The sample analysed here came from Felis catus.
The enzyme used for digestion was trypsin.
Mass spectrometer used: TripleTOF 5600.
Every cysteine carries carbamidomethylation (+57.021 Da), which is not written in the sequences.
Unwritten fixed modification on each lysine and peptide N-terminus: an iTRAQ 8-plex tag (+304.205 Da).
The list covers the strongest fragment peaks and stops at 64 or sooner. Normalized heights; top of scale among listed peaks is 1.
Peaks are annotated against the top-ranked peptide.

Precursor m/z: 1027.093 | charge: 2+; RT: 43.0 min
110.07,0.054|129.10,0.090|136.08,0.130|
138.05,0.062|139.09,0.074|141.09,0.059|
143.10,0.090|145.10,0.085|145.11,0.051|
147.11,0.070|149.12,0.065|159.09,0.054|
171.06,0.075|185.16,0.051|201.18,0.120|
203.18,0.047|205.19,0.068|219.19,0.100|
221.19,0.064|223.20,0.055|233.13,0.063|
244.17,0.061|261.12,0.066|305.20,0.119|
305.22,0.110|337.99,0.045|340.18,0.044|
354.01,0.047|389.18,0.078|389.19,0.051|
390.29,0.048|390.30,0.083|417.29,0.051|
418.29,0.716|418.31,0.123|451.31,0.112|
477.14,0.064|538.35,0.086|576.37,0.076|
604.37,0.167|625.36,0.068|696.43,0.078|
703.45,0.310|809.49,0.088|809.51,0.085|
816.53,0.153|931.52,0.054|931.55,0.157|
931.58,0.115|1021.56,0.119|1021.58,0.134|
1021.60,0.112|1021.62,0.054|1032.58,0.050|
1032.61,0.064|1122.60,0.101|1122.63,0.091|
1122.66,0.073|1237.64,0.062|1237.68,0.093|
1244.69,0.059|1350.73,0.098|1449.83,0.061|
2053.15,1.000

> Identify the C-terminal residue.
Lysine, K.

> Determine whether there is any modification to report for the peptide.
No reportable modification.

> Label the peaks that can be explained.
m/z 418.29: b1
m/z 703.45: b3
m/z 604.37: b2
m/z 931.55: b5
m/z 816.53: b4
m/z 1021.58: y7
m/z 451.31: y1
m/z 1350.73: y10
m/z 1122.63: y8
m/z 538.35: y2
m/z 809.51: y5
m/z 390.30: a1
m/z 696.43: y4
m/z 576.37: a2
m/z 1032.61: b6
m/z 1237.64: y9
m/z 1449.83: y11
m/z 1244.69: b8
m/z 159.09: imm. W

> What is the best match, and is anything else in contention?
#1 IWVIDTPDIASSK 99%

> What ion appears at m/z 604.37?
The ion b2 gives the peak at m/z 604.37; it corresponds to the first 2 residues (IW), charge 1+.